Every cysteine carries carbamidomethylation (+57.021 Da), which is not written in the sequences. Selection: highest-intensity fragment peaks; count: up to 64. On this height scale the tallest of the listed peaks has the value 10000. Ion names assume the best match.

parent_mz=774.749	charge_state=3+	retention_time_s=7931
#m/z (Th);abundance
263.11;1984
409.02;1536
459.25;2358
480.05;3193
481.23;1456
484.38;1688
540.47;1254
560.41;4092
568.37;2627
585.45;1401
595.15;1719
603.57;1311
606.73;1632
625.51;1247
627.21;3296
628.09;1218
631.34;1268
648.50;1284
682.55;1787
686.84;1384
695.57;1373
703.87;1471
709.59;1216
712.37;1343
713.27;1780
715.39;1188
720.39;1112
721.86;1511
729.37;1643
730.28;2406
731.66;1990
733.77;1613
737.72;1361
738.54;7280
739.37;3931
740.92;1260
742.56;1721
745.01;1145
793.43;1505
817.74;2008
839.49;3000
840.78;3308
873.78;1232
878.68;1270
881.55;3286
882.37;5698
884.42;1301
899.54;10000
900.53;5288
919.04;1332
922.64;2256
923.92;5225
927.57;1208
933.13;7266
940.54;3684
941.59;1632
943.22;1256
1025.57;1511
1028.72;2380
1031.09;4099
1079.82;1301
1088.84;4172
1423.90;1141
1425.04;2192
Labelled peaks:
| m/z | ion |
|---|---|
| 263.11 | y2 +DE |
| 459.25 | y4 +PV |
| 560.41 | y5 +T |
| 899.54 | y8 +PLE |
| 1028.72 | y9 +E |
| 568.37 | b5 |
| 625.51 | b6 +G |
| 738.54 | b7 +L |
| 839.49 | b8 +T |
| 940.54 | b9 +T |
| 1423.90 | b14 |
| 712.37 | b14(2+) |
| 817.74 | b16(2+) +PL |
| 882.37 | b17(2+) +E |
| 922.64 | b9-H2O |
| 603.57 | b12-H2O(2+) |
| 739.37 | b7 isotope |
| 900.53 | y8 isotope |
| 941.59 | b9 isotope |
Top candidate: LLDLIGLTTPSVAEPLETPVDE (0.90)
Formula: C104H172N22O37; Calculated monoisotopic mass: 2321.2254 Da; Backbone bonds with an ion: 11 of 21; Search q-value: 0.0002; From protein: AP-1 complex subunit gamma-1 (apl4, Q9UU81); Protein's organism: Schizosaccharomyces pombe; Order not fixed by the main ion series: L1-I5, P10-A13, P15-L16, P19-V20, D21-E22

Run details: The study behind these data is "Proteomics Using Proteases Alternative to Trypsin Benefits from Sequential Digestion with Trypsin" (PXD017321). The sample is from Schizosaccharomyces pombe OY26. Conditions of this sample: strain: oy26; material: whole cell lysate; extract: in-gel digest with GluC. The digesting enzyme was Glu-C. MS instrument: LTQ Orbitrap Elite | fragmentation: CID. The fragment scans are low resolution (about ±0.5 m/z).